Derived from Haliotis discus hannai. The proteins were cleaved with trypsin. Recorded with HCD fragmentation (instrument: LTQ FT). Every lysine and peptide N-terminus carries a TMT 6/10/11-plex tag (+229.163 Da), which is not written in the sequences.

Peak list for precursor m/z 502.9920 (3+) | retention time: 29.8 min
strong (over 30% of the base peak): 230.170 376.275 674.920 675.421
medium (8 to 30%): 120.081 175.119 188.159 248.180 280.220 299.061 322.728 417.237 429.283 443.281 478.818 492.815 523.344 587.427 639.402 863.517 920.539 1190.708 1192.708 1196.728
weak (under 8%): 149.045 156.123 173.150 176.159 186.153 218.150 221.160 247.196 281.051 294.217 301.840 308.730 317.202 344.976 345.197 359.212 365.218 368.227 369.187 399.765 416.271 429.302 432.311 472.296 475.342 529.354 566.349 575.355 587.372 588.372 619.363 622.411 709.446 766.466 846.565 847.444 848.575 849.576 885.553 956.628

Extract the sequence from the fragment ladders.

Charge 3+ and m/z 502.9920 put the neutral mass of the precursor at 1505.954 Da.

In the y series, reading runs from the C-terminus and begins at water plus a proton (19.018):
y1 376.275: +357.257 = K(+229.16)
y2 523.344: +147.069 = F
y3 622.411: +99.067 = V
y4 709.446: +87.035 = S
y5 766.466: +57.020 = G
y6 863.517: +97.051 = P
y7 920.539: +57.022 = G
From the end of the y ladder to the whole peptide (MH+): 586.42 = K(+229.16) with the terminal +229.16

The b ladder begins at 1.007 (a proton) and is read from the N-terminus:
b1 587.427: +586.420 = K(+229.16) with the terminal +229.16
b(n) 885.553: +298.126 = an unassigned stretch
Beyond the last b ion, up to the whole peptide (MH+, less water): 603.40 = an unassigned stretch

This spectrum was matched to KGPGSVFK, which has a computed mass of 1505.954 Da.

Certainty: 99%
Annotation: F immonium at 120.081; whole tag at 230.170; b_1 2+ at 294.217; b_2 2+ at 322.728; y_1 at 376.275; b_4 2+ at 399.765; b_5 2+ at 443.281; b_6 2+ at 492.815; y_2 at 523.344; b_7 2+ at 566.349; b_1 at 587.427; y_3 at 622.411; y_4 at 709.446; y_5 at 766.466; y_6 at 863.517; b_5 at 885.553; y_7 at 920.539